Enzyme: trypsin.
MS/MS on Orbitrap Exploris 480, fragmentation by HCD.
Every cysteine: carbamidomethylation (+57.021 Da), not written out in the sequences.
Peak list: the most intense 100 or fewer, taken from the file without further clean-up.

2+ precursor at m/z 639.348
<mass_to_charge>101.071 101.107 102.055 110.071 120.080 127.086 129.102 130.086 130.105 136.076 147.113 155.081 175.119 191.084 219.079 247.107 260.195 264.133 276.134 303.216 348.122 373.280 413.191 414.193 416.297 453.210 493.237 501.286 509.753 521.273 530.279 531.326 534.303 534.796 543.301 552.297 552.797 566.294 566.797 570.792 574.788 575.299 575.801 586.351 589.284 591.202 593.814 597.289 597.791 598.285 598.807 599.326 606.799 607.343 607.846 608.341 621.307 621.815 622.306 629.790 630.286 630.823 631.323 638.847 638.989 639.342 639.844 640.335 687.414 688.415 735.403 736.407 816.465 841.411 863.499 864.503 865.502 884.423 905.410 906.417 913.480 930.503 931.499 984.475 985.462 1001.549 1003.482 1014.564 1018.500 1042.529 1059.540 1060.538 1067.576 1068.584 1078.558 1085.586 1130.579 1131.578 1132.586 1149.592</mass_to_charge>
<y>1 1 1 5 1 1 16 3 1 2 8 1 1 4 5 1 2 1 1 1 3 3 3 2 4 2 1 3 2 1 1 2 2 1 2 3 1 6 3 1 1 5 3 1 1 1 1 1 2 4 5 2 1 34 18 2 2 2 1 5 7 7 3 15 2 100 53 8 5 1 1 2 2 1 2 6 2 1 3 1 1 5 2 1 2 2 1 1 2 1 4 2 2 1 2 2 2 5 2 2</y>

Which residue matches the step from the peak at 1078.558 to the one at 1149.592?
They sit 71.034 apart, and that matches alanine (A) (residue mass 71.037).

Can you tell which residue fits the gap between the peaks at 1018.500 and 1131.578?
The observed gap, 113.078, agrees with the residue mass of leucine or isoleucine (L/I), 113.084.

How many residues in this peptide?
11 residues.

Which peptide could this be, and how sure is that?
KAGM(+15.99)TREDLLK
Conf.: 0.99

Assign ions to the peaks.
101.107 a1 | 102.055 imm. E | 129.102 y1-H2O | 130.086 y1-NH3 | 130.105 y1-H2O isotope | 147.113 y1 | 260.195 y2 | 373.280 y3 | 453.210 b8 2+ | 509.753 b9 2+ | 543.301 y10-CH4SO 2+ | 566.294 b10 2+ | 566.797 b10 2+ isotope | 575.299 y10 2+ | 575.801 y10 2+ isotope | 639.342 p 2+ | 639.844 p 2+ isotope | 841.411 b8-CH4SO | 905.410 b8 | 906.417 b8 isotope | 1018.500 b9 | 1067.576 b10-CH4SO | 1068.584 b10-CH4SO isotope | 1078.558 y9 | 1131.578 b10 | 1132.586 b10 isotope | 1149.592 y10
Likely also present: M(+15.99)AENEGVDIRK (2+), giving 219.079 b2 | 303.216 y2 | 348.122 b3 | 416.297 y3 | 531.326 y4 | 687.414 y6 | 930.503 y8 | 1059.540 y9 | 1130.579 y10